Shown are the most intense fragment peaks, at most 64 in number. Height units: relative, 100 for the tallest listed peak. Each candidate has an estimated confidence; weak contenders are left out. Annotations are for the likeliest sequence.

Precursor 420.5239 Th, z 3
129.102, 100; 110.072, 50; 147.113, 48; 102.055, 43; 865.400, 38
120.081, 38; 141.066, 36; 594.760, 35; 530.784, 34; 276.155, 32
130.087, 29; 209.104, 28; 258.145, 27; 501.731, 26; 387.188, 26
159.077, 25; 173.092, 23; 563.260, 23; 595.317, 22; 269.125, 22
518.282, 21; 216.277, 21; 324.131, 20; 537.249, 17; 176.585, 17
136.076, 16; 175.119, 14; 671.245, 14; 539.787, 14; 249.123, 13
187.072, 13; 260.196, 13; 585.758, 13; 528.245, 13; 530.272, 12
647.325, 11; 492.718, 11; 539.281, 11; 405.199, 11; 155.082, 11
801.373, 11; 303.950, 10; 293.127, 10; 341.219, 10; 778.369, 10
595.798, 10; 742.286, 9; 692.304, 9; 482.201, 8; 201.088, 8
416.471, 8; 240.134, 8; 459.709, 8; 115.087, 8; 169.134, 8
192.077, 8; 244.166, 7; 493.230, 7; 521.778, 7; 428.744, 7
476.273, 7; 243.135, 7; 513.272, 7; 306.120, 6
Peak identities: 147.113 = y1; 276.155 = y2; 405.199 = y3; 518.282 = y4; 647.325 = y5; 778.369 = y6; 865.400 = y7; 501.731 = y8^2; 537.249 = y9^2; 594.760 = y10^2; 187.072 = b2; 482.201 = b5; 742.286 = b7; 129.102 = y1-H2O; 130.087 = y1-NH3; 258.145 = y2-H2O; 387.188 = y3-H2O; 528.245 = y9-H2O^2; 585.758 = y10-H2O^2; 159.077 = a2; 324.131 = int. DAH; 102.055 = imm. E; 110.072 = imm. H
Sequence: ADAHSMELEEK
Estimated confidence: 99%
Modified residues: none | Formula: C51H82N14O21S | Calculated mass: 1258.5500 Da | Mass error: -0.1 ppm | Matched intensity: 53% | Cleavages seen: 10 of 10 | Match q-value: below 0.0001 | Species: Mus musculus | Order taken from the database: none

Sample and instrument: Organism(s): Mus musculus. The sample: genotype: wild type; health: healthy. Proteolysis: trypsin. For these measurements the instrument was Q Exactive HF-X and fragmentation was done by HCD.